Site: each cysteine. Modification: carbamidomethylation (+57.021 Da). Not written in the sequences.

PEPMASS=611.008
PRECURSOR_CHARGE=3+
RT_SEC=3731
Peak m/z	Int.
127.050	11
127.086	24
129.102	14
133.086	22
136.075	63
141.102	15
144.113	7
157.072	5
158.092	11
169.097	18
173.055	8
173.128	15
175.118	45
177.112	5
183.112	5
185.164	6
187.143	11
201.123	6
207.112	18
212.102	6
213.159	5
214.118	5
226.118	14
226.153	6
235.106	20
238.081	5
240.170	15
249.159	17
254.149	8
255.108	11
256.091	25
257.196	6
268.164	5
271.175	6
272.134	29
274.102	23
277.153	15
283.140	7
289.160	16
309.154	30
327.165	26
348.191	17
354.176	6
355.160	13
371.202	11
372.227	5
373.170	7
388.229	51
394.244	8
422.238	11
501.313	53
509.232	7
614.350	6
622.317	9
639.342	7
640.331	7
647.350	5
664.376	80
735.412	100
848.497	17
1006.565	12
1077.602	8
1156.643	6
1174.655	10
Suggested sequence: GDTVK[+43.0058]LPAGTIAYLVNR
Confidence in the match: probable
Other contenders: nothing close
Modifications: carbamylation on K5
Formula: C81H135N23O25
Bond coverage: 13 of 16
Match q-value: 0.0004
Neutral mass: 1830.002 Da
Residues the ladder does not order: G1-D2, K5-L6, G9-T10
Marked peaks:
175.118 → y1
289.160 → y2
388.229 → y3
501.313 → y4
664.376 → y5
735.412 → y6
848.497 → y7
1006.565 → y9
1077.602 → y10
1174.655 → y11
173.055 → b2
274.102 → b3
373.170 → b4
158.092 → y1-NH3
272.134 → y2-NH3
371.202 → y3-NH3
647.350 → y5-NH3
1156.643 → y11-H2O
256.091 → b3-H2O
355.160 → b4-H2O
639.342 → b6-H2O
640.331 → b6-NH3
141.102 → int(PA-CO)
169.097 → int(PA)
173.128 → int(TV-CO)
183.112 → int(TV-H2O)
185.164 → int(LV-CO)
201.123 → int(TV)
207.112 → int(AY-CO)
213.159 → int(LV)
214.118 → int(VN)
226.118 → int(PAG)
235.106 → int(AY)
249.159 → int(YL-CO)
271.175 → int(VK[+43.0058])
277.153 → int(YL)
327.165 → int(PAGT)
348.191 → int(IAY)
136.075 → Y immonium

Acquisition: Protease: trypsin. The method of fragmentation was HCD.